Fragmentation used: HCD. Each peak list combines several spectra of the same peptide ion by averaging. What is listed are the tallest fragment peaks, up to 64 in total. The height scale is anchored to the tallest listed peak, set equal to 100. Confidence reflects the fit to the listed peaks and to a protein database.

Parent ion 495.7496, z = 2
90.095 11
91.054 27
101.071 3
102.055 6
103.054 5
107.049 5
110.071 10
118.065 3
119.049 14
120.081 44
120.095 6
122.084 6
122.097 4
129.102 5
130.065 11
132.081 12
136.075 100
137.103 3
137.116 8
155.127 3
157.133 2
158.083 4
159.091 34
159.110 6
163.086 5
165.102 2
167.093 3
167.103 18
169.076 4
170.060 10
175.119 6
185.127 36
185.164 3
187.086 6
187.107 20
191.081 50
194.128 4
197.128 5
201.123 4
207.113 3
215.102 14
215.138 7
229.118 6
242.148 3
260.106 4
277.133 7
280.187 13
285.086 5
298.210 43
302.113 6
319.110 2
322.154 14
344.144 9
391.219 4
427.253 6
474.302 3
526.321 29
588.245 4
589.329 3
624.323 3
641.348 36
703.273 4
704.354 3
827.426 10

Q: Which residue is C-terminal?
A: Arginine, symbol R.

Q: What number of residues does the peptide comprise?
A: It contains 7 residues.

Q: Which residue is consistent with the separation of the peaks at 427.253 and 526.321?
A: Observed difference: 99.068. Matching residue: valine (V). Residue mass: 99.068.

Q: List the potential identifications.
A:
1. YWDVELR(+10), probability 99%

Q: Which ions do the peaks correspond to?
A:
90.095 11 ?
91.054 27 ?
101.071 3 ?
102.055 6 E immonium
103.054 5 ?
107.049 5 ?
110.071 10 ?
118.065 3 ?
119.049 14 ?
120.081 44 ?
120.095 6 ?
122.084 6 ?
122.097 4 ?
129.102 5 ?
130.065 11 ?
132.081 12 ?
136.075 100 Y immonium
137.103 3 ?
137.116 8 ?
155.127 3 ?
157.133 2 ?
158.083 4 ?
159.091 34 W immonium
159.110 6 ?
163.086 5 ?
165.102 2 ?
167.093 3 ?
167.103 18 ?
169.076 4 ?
170.060 10 ?
175.119 6 ?
185.127 36 y(1)
185.164 3 ?
187.086 6 ?
187.107 20 int(DV-CO)
191.081 50 ?
194.128 4 ?
197.128 5 ?
201.123 4 int(VE-CO)
207.113 3 ?
215.102 14 int(DV)
215.138 7 ?
229.118 6 int(VE)
242.148 3 ?
260.106 4 ?
277.133 7 ?
280.187 13 ?
285.086 5 ?
298.210 43 y(2)
302.113 6 int(WD)
319.110 2 ?
322.154 14 a(2)
344.144 9 int(DVE)
391.219 4 ?
427.253 6 y(3)
474.302 3 ?
526.321 29 y(4)
588.245 4 ?
589.329 3 ?
624.323 3 y(5)-NH3
641.348 36 y(5)
703.273 4 ?
704.354 3 ?
827.426 10 y(6)

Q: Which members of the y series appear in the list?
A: y1, y2, y3, y4, y5 and y6.

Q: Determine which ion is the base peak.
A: m/z 136.075 is labelled Y immonium, which refers to the immonium ion of tyrosine.

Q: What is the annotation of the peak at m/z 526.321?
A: At m/z 526.321 the ion is y(4), which denotes the last 4 residues (VELR), charge 1+.